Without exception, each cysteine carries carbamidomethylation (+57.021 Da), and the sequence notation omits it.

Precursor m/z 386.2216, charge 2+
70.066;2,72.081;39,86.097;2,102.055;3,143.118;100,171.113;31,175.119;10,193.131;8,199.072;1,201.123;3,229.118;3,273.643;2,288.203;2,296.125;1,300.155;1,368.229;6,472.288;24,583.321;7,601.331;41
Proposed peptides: {"AVESPLR": 0.90}
Modifications: none
Calculated monoisotopic mass: 770.4287 Da
Precursor error: -0.0 ppm
Intensity explained: 96%
Bond coverage: 4 of 6
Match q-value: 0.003
From protein: Chaperonin GroEL (groEL, P30718)
Species: Pseudomonas aeruginosa
Neutral mass: 770.429 Da
Peak assignments: imm(P) at 70.07 | imm(V) at 72.08 | imm(L/I) at 86.10 | imm(E) at 102.06 | a2 at 143.12 | b2 at 171.11 | y1 at 175.12 | internal-VE-CO at 201.12 | internal-VE at 229.12 | y2 at 288.20 | b3 at 300.16 | y3-NH3 at 368.23 | y4 at 472.29 | y5-H2O at 583.32 | y5 at 601.33

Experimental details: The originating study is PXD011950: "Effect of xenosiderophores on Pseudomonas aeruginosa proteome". The sample analysed here came from Pseudomonas aeruginosa PAO1. Sample conditions: strain: PAO1; material: cell lysate; medium: iron-starvation medium. The peptides result from digestion with trypsin. Tandem mass spectra were obtained on Q Exactive.